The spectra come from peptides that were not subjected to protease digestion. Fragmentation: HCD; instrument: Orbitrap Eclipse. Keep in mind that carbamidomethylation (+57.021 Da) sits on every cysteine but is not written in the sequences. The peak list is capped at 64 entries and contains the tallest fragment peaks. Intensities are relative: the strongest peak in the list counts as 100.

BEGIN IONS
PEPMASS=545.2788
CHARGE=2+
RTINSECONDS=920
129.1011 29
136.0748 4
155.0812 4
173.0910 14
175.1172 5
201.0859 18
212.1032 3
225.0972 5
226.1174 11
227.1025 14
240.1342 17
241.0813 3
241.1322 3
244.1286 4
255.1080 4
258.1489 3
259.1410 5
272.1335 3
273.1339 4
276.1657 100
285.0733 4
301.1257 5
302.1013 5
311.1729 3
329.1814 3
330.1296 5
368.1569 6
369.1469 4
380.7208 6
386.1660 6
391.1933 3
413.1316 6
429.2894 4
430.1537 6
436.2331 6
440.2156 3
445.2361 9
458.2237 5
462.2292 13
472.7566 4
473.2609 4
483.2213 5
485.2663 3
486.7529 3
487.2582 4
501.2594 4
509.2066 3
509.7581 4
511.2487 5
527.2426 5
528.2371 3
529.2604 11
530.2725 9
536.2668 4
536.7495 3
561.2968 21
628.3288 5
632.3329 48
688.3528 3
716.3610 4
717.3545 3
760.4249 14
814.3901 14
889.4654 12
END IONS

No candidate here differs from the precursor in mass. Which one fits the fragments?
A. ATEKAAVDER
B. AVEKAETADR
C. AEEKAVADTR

C

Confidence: 99%
Marked peaks:
mz,ion
175.1172,y1
276.1657,y2
391.1933,y3
462.2292,y4
561.2968,y5
632.3329,y6
760.4249,y7
380.7208,y7²⁺
889.4654,y8
445.2361,y8²⁺
509.7581,y9²⁺
201.0859,b2
330.1296,b3
458.2237,b4
529.2604,b5
628.3288,b6
814.3901,b8
259.1410,y2-NH3
436.2331,y8-H2O²⁺
440.2156,b4-H2O
511.2487,b5-H2O
173.0910,a2
536.2668,prec-H2O²⁺
311.1729,int(EKA-H2O)
329.1814,int(EKA)